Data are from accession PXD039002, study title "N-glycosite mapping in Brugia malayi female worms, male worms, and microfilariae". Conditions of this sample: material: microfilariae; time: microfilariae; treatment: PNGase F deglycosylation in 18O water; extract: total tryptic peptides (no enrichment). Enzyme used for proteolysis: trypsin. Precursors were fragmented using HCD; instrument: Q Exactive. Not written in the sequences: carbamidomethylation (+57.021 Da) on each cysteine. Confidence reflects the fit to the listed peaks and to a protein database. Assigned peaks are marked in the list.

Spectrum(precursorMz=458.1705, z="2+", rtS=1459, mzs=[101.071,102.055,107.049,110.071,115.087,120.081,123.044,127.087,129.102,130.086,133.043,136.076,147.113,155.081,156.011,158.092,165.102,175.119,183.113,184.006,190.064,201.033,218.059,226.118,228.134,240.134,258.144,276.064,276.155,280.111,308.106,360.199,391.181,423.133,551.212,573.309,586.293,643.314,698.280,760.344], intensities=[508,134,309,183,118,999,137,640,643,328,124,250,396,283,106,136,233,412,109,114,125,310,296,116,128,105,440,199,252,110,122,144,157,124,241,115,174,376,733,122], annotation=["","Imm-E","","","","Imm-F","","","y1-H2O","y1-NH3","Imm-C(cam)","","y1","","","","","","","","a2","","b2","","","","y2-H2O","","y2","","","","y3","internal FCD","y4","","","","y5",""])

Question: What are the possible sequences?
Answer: GCFCDEK
Chance of being right: 90%
Runners-up: GCFCEDK, probability 10%
Different peptides fit this precursor.

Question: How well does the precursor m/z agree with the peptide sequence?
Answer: Calculation gives m/z 458.1704, hence an error of +0.2 ppm.

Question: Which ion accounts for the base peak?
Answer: m/z 120.081: Imm-F, the immonium ion of phenylalanine.

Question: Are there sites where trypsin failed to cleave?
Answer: No missed sites.